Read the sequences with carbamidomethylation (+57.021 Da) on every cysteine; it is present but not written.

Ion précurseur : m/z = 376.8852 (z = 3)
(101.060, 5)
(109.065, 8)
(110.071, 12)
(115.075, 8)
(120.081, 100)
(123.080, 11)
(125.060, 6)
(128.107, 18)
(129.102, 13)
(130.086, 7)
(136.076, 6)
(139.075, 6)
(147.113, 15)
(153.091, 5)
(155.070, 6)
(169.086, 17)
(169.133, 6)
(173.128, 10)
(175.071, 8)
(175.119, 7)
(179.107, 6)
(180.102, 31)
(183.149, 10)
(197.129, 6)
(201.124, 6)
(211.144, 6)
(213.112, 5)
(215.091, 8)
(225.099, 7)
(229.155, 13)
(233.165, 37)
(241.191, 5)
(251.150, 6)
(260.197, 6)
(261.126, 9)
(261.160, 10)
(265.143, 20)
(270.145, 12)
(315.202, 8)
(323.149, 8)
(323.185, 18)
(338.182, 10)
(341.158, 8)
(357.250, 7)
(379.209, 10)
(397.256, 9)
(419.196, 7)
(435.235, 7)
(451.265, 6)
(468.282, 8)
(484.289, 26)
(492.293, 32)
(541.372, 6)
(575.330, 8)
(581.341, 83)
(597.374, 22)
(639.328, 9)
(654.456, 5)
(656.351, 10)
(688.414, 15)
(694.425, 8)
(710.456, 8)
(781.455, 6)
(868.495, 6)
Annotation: F immonium 120.081, y5 581.341, a2 233.165, y4 484.289, y1 147.113, y1-H2O 129.102, H immonium 110.071, internal-LS-CO 173.128, internal-LP-CO 183.149, b2 261.160, internal-SHL 338.182, y3 397.256, internal-SS 175.071, y6 694.425, internal-LPSH 435.235, internal-SH 225.099, y1-NH3 130.086, y2 260.197, y8 868.495, internal-LS 201.124, y7 781.455, internal-LP 211.144, internal-HL 251.150
Interpretation: FLSSLPSHLK (99%)
Modified residues: none
Chemical formula: C53H85N13O14
Calculated mass: 1127.6339 Da
Mass error: -0.1 ppm
Share of listed intensity explained: 49%
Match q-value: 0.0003
Observed mass: 1127.634 Da
Order not shown by the fragments: F1-L2

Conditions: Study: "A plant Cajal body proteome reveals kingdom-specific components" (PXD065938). Derived from Nicotiana benthamiana. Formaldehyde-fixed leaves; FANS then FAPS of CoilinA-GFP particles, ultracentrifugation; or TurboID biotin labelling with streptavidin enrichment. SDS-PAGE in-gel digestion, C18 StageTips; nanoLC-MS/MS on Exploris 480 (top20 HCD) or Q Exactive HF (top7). Digestion of the proteins employed trypsin. Peaks come from MaxQuant's processed lists, in which most multiply charged fragments are given as 1+.